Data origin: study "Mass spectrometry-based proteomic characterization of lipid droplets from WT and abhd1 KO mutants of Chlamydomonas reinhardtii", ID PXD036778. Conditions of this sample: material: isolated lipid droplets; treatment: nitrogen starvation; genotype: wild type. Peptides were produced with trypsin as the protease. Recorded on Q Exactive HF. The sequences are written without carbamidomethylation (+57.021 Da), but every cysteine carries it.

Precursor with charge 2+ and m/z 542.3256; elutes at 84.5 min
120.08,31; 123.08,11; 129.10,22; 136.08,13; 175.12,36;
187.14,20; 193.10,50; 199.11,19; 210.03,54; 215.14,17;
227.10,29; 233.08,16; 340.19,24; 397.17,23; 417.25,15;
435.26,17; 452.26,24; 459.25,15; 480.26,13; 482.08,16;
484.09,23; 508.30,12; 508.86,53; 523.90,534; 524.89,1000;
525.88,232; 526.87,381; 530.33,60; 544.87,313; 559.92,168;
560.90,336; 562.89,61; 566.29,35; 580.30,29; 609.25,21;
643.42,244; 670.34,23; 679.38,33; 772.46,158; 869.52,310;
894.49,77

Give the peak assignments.
y_1 175.12; y_3 417.25; y_4 530.33; y_5 643.42; y_6 772.46; y_7 869.52; y_7²⁺ 435.26; b_2 215.14; a_2 187.14

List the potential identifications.
ITPELIIER
ID confidence: 0.99
Other candidates: none

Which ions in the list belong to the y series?
y1, y3, y4, y5, y6 and y7.

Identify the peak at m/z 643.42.
m/z 643.42 is due to y_5, that is, the last 5 residues (LIIER), charge 1+.

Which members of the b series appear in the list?
b2.

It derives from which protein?
Pyruvate kinase (CHLRE_03g144847v5, A0A2K3DV78), residues 727 to 735.